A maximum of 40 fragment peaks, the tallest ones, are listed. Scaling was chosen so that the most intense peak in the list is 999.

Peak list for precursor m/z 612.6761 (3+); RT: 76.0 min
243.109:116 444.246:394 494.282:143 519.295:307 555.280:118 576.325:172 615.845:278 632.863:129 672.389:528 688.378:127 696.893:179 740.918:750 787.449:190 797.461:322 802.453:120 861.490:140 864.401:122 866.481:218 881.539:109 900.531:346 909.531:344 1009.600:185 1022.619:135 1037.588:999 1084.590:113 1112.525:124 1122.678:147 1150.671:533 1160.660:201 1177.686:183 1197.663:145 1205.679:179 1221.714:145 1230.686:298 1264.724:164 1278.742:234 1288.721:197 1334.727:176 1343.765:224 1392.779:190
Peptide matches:
- NGAIHIFREIIQPAEK [99%]
Precursor mass error: +0.6 ppm; Intensity explained: 42%; Cleavages seen: 8 of 15; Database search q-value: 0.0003; From protein: Periostin (Postn, Q62009); Protein positions: 484-499; Observed mass: 1835.006 Da; Order taken from the database: G2-A3, F7-I10, P13-K16
Fragment assignments:
- 740.918: y(12)^2+
- 672.389: y(11)^2+
- 444.246: y(4)
- 797.461: y(13)^2+
- 1230.686: y(10)
- 615.845: y(10)^2+
- 1343.765: y(11)
- 1392.779: b(12)
- 696.893: b(12)^2+
- 576.325: b(10)^2+
- 1264.724: b(11)
- 861.490: y(15)^2+
- 632.863: b(11)^2+
- 688.378: b(12)-NH3^2+
- 555.280: y(5)-NH3
- 243.109: b(3)

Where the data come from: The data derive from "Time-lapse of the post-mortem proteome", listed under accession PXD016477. Sampled organism(s): Mus musculus. Dentaries cleaned, crushed, HCl-demineralised; pellet resuspended in ammonium bicarbonate/DTT/urea, trypsin digested; nano-LC C18 120 min gradient on Q Exactive, DDA top-10, label-free spectral counting. Recorded for this sample: strain: CBB6F1; material: mandible (dentary); genotype: wild type; treatment: post-mortem at 21 °C; time: 24 h post-mortem. Digest: trypsin. Mass spectrometer: Q Exactive.